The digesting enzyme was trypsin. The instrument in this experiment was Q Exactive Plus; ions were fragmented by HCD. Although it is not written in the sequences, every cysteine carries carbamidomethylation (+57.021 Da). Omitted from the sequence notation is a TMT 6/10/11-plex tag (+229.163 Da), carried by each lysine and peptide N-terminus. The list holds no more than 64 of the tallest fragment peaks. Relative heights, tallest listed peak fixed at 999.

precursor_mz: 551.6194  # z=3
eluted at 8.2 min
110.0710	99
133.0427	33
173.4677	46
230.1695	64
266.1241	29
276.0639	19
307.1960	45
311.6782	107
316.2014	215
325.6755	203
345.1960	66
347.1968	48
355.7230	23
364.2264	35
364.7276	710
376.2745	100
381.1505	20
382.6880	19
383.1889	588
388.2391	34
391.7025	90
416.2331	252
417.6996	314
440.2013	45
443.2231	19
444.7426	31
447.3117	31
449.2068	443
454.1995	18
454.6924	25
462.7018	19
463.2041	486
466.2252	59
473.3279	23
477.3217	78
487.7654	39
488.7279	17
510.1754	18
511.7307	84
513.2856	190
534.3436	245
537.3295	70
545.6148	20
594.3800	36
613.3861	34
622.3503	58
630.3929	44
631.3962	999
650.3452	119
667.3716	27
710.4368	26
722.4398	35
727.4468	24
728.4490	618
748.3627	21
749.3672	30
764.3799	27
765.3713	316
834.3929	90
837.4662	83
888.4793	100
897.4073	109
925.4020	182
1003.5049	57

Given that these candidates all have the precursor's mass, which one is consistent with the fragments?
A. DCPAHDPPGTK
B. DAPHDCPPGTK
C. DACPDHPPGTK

DAPHDCPPGTK, candidate B.

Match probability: 99%
Identified fragments: 110.0710 = immonium H, 133.0427 = immonium C(cam), 230.1695 = intact tag, 276.0639 = int(DC), 307.1960 = y4-18^2, 316.2014 = y4^2, 325.6755 = b4^2, 345.1960 = b1, 355.7230 = y5-18^2, 364.7276 = y5^2, 376.2745 = y1, 383.1889 = b5^2, 388.2391 = a2, 416.2331 = b2, 444.7426 = y6^2, 454.1995 = b6-18^2, 463.2041 = b6^2, 477.3217 = y2, 510.1754 = int(PHDC), 511.7307 = b7^2, 513.2856 = b3, 534.3436 = y3, 545.6148 = p-18^3, 613.3861 = y4-18, 622.3503 = a4, 631.3962 = y4, 650.3452 = b4, 710.4368 = y5-18, 728.4490 = y5, 765.3713 = b5, 888.4793 = y6, 897.4073 = a6, 925.4020 = b6, 1003.5049 = y7